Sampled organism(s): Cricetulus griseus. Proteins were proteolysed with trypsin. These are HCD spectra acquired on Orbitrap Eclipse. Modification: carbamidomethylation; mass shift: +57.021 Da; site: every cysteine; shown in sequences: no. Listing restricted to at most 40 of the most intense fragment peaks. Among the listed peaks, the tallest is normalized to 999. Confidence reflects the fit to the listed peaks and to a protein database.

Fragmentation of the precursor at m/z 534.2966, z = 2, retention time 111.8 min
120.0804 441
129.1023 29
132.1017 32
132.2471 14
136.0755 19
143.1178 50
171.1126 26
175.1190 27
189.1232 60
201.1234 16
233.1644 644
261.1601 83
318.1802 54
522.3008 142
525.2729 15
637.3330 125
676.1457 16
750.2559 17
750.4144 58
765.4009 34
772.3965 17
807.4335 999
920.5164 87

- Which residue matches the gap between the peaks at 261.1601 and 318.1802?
  The observed gap, 57.0201, agrees with the residue mass of glycine (G), 57.0215.

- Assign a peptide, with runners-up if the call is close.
  FIGLDSIFR
ID confidence: 99%

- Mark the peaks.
  y7 807.4335 | a2 233.1644 | immonium F 120.0804 | y4 522.3008 | y5 637.3330 | y8 920.5164 | b2 261.1601 | y6 750.4144 | b3 318.1802 | int(IG-CO) 143.1178 | y1 175.1190 | int(IG) 171.1126 | int(SI) 201.1234